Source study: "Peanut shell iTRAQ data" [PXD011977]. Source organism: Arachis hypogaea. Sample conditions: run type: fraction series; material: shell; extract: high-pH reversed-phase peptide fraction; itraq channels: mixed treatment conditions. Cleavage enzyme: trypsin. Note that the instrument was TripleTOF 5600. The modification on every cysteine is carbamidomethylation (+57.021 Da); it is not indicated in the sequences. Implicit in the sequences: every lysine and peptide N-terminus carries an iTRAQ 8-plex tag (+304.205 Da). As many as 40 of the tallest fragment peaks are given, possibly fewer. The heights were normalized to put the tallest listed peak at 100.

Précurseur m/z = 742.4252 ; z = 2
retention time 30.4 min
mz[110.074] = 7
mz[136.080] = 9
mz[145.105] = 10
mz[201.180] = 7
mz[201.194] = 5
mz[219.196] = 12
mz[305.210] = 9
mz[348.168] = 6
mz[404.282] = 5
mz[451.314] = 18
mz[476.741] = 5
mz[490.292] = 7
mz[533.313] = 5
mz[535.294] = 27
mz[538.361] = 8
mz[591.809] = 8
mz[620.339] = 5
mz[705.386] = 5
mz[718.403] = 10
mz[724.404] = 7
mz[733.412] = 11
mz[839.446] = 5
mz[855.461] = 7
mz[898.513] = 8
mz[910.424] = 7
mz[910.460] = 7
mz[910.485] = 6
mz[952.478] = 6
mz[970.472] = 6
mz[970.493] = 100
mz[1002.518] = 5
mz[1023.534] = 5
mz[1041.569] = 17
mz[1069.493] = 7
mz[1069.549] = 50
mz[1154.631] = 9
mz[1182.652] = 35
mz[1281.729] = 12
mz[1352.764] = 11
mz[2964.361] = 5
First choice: ANLDHDVIVAL [99%]
Modifications: only the fixed ones
Calculated monoisotopic mass: 1482.8349 Da
Precursor error: +0.6 ppm
Bonds covered: 8 of 10
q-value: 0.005
Measured neutral mass: 1482.836 Da
Specificity: one end was not made by the enzyme
Peak labels: 970.493 [b6], 1069.549 [b7], 1182.652 [b8], 1041.569 [a7], 1281.729 [b9], 733.412 [parent-H2O++], 1352.764 [b10], 718.403 [b4], 855.461 [b5], 490.292 [b2], 110.074 [imm. H], 952.478 [b6-H2O], 476.741 [b6-H2O++]